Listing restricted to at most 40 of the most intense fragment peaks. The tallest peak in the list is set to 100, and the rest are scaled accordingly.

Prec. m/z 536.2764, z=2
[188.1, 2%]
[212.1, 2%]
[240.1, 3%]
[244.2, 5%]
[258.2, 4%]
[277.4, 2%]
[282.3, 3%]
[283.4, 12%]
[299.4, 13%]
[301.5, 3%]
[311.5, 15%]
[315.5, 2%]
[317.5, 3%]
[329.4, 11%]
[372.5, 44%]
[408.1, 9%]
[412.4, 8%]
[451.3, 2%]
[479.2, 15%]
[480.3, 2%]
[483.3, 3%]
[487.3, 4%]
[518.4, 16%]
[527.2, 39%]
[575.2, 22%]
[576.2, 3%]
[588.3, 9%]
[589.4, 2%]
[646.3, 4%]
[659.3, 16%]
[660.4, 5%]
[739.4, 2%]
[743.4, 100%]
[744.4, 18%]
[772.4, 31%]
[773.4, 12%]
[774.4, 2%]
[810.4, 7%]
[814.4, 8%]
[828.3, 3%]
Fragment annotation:
244.2  y2 +PK
575.2  y5 +PYA
646.3  y6 +A
743.4  y7 +P
372.5  y7 2+
814.4  y8 +A
258.2  b3 +EGA
828.3  b9
240.1  b3-H2O
408.1  b5-H2O
479.2  b6-H2O
739.4  b8-H2O
810.4  b9-H2O
527.2  precursor-H2O 2+
480.3  b6-H2O isotope
744.4  y7 isotope
Proposed sequence: EGAAPAPYAPK (confident, 98%)
PTMs: none
Molecular formula: C49H74N12O15
Calculated monoisotopic mass: 1070.5397 Da
Error: -1.3 ppm
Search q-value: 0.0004
Protein's organism: Bemisia tabaci
Observed mass: 1070.538 Da
Order not fixed by the main ion series: E1-A3, P7-A9, P10-K11

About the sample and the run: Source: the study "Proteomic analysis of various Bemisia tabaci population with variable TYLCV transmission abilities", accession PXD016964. The sample was prepared from Bemisia tabaci. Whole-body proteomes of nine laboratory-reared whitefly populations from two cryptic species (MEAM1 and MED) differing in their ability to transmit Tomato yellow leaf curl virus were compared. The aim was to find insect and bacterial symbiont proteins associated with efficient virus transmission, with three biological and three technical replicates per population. Recorded for this sample: material: whole adult insects; medium: cotton seedlings. The digest was prepared with trypsin. MS/MS acquired on LTQ Orbitrap Velos. Fragment m/z values are accurate only to about 0.5.